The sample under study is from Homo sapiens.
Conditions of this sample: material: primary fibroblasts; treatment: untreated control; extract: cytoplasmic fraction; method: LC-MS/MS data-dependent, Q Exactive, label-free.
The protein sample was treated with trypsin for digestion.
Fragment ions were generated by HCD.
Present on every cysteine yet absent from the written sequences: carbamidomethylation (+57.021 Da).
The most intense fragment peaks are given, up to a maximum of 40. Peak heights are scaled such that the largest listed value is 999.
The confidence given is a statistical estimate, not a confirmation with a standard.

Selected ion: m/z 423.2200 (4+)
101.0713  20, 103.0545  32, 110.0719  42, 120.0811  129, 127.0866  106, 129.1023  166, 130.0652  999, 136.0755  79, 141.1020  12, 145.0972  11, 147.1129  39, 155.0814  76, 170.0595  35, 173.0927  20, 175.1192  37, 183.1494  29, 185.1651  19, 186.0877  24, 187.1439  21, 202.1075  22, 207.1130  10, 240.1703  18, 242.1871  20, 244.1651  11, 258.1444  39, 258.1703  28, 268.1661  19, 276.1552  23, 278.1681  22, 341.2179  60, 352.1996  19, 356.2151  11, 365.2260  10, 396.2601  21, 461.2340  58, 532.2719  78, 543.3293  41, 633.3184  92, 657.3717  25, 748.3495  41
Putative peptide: GPIKFNVWDTAGQEK
Match confidence: 0.99
Mods: none
Monoisotopic mass: 1688.8522 Da
Share of listed intensity explained: 39%
Cleavages seen: 11 of 14
Measured neutral mass: 1688.851 Da
Ion assignments:
ion	m/z
y1	147.1129
y2	276.1552
y4	461.2340
y5	532.2719
y6	633.3184
y7	748.3495
b2	155.0814
b3	268.1661
b4	396.2601
b5	543.3293
b6	657.3717
y1-H2O	129.1023
y2-H2O	258.1444
a2	127.0866
a3	240.1703
imm(Q)	101.0713
imm(F)	120.0811